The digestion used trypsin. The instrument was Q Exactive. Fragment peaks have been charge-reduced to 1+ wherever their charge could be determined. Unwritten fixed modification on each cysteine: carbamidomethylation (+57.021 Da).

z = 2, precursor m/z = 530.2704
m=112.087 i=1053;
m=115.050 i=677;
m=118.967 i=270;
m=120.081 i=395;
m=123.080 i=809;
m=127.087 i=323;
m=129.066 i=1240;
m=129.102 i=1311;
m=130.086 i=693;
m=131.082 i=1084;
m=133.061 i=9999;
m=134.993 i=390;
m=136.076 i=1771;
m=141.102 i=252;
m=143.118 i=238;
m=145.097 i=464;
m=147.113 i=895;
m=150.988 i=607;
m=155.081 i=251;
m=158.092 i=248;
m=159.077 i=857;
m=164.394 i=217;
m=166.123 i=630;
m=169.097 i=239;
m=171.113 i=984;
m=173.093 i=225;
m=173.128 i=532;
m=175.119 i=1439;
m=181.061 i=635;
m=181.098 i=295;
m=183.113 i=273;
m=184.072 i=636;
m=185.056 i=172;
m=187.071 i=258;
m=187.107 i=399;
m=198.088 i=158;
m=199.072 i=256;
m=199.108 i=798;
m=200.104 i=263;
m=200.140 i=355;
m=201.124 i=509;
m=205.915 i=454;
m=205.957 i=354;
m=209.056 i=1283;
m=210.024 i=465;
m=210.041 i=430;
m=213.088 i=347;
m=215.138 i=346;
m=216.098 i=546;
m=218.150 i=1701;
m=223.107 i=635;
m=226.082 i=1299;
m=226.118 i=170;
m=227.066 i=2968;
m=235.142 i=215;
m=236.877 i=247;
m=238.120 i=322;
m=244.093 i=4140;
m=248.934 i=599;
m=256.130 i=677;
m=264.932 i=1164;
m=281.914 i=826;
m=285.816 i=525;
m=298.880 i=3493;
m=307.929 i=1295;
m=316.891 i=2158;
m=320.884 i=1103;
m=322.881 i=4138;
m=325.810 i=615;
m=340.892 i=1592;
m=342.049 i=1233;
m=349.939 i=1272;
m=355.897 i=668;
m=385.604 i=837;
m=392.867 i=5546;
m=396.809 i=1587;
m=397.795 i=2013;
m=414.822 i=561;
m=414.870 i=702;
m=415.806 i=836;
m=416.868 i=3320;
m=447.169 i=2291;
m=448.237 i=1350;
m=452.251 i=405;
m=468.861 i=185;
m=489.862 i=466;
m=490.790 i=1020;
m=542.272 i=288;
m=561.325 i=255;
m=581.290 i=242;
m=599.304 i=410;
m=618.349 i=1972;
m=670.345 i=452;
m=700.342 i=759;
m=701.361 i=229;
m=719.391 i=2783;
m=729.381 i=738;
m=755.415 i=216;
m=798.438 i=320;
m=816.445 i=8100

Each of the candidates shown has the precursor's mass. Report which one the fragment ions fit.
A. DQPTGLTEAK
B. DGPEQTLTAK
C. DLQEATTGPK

The answer is A, DQPTGLTEAK. For the b and y ions, the match counts are 8 for A, 2 for B and 1 for C.

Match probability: 99%
Fragment ions:
y1	147.113
y2	218.150
y4	448.237
y5	561.325
y6	618.349
y7	719.391
y8	816.445
b2	244.093
y1-H2O	129.102
y1-NH3	130.086
y2-H2O	200.140
y2-NH3	201.124
y8-H2O	798.438
b2-H2O	226.082
b2-NH3	227.066
a2	216.098
internal PTG-H2O	238.120
internal PTG	256.130
internal PTGLTE	599.304